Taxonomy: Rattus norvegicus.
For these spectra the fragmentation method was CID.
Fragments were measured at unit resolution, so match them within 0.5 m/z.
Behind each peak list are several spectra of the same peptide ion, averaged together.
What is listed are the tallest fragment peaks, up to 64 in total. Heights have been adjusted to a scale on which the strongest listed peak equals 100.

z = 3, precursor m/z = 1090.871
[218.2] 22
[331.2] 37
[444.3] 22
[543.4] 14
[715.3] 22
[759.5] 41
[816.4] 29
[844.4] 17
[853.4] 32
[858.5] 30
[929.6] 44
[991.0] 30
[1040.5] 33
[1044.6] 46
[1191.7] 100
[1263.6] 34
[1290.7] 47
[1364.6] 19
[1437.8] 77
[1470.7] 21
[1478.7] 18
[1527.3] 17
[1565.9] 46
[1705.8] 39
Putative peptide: EVYSHVTC(cam)ATDTNNIQFVFDAVTDVIIAK
Est. probability: 0.99
Elemental formula: C145H224N36O48S
Intensity explained: 100%
Backbone bonds with an ion: 16 of 28
Interpreted peaks:
[218.2] 22 y2
[331.2] 37 y3
[444.3] 22 y4
[543.4] 14 y5
[715.3] 22 b6
[759.5] 41 y7
[816.4] 29 b7
[844.4] 17 b15-H2O++
[853.4] 32 b15++
[858.5] 30 y8
[929.6] 44 y9
[991.0] 30 b17++
[1040.5] 33 b18++
[1044.6] 46 y10
[1191.7] 100 y11
[1263.6] 34 b11
[1290.7] 47 y12
[1364.6] 19 b12 or b24++
[1437.8] 77 y13
[1470.7] 21 b26++
[1478.7] 18 b13
[1527.3] 17 b27++
[1565.9] 46 y14
[1705.8] 39 b15